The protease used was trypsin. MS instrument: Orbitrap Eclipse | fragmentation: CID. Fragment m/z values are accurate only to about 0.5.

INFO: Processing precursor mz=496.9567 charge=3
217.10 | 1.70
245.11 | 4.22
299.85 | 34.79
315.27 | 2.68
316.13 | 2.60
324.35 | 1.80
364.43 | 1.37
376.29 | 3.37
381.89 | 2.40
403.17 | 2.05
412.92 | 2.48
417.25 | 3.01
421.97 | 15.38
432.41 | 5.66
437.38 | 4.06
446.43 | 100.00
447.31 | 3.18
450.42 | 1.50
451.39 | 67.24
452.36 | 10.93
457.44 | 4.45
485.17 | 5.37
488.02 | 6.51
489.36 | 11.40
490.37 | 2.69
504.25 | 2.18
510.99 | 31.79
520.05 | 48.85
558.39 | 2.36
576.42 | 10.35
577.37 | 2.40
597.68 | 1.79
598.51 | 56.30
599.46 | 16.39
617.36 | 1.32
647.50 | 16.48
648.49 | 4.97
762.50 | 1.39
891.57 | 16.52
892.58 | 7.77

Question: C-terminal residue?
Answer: Lysine, symbol K.

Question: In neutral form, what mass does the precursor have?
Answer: Neutral mass = 3 × (m/z − 1.00728) = 1487.848 Da.

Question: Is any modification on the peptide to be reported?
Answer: Yes, a TMTpro tag on the N-terminus and a TMTpro tag on K8.

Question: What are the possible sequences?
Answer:
- [TMTpro]-ALSADEFK[TMTpro] (0.99)

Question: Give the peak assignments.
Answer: 299.85 = y2^2 | 315.27 = b4-H2O^2 | 376.29 = b1 | 381.89 = b5^2 | 412.92 = y4-H2O^2 | 421.97 = y4^2 | 437.38 = b6-H2O^2 | 446.43 = b6^2 | 451.39 = y1 | 452.36 = y1 isotope | 457.44 = y5^2 | 489.36 = b2 | 490.37 = b2 isotope | 510.99 = b7-H2O^2 | 520.05 = b7^2 | 558.39 = b3-H2O | 576.42 = b3 | 577.37 = b3 isotope | 598.51 = y2 | 599.46 = y2 isotope | 647.50 = b4 | 648.49 = b4 isotope | 762.50 = b5 | 891.57 = b6 | 892.58 = b6 isotope

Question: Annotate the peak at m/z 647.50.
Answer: At m/z 647.50 the ion is b4, which denotes the first 4 residues (ALSA), charge 1+.